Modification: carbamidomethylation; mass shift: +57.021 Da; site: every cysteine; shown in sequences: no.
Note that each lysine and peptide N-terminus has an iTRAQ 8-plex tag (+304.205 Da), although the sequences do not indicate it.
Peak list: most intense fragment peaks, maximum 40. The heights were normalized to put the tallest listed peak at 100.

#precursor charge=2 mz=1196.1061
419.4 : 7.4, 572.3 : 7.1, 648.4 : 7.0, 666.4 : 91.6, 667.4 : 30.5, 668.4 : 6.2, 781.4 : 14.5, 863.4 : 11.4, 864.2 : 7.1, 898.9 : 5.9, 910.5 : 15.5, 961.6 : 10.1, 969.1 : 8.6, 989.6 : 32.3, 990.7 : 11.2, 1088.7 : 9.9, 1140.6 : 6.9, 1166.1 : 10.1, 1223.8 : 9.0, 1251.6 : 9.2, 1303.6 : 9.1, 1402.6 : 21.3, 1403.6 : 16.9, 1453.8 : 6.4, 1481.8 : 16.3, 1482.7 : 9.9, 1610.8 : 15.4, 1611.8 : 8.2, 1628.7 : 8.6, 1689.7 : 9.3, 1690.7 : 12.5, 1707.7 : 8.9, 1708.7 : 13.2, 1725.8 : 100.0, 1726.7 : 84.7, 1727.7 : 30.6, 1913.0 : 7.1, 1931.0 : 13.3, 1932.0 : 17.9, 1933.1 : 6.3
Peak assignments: 666.4: y6; 781.4: y7; 910.5: y8; 1140.6: y10; 1303.6: y11; 1402.6: y12; 1689.7: y15; 1931.0: y18; 989.6: b7; 1088.7: b8; 1251.6: b9; 1481.8: b11; 1610.8: b12; 1725.8: b13; 863.4: b13^2+; 898.9: b14^2+; 419.4: y3-18; 648.4: y6-18; 1913.0: y18-18; 572.3: b3-17; 1707.7: b13-18; 969.1: b16-18^2+; 961.6: a7; 1453.8: a11; 667.4: y6 isotope; 990.7: b7 isotope; 1403.6: y12 isotope; 1482.7: b11 isotope; 1611.8: b12 isotope; 1726.7: b13 isotope; 1932.0: y18 isotope
ID: RGAISAEVYTEEDAASYVR (confidence 99%)
Modified residues: only the fixed ones
Theoretical neutral mass: 2390.2021 Da
Explained intensity: 86%
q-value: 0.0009
Protein: cAMP-dependent protein kinase type I-alpha regulatory subunit (Prkar1a, P09456)
Protein positions: 97-115
Observed mass: 2390.198 Da

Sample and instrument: Organism: Rattus rattus. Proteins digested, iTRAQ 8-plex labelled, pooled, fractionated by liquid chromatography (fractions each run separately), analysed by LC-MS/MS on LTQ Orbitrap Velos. The sample: material: INS-1E insulinoma cells; strain: INS-1E. Protease: trypsin. MS instrument: LTQ Orbitrap Velos | fragmentation: CID. The fragment scans are low resolution (about ±0.5 m/z).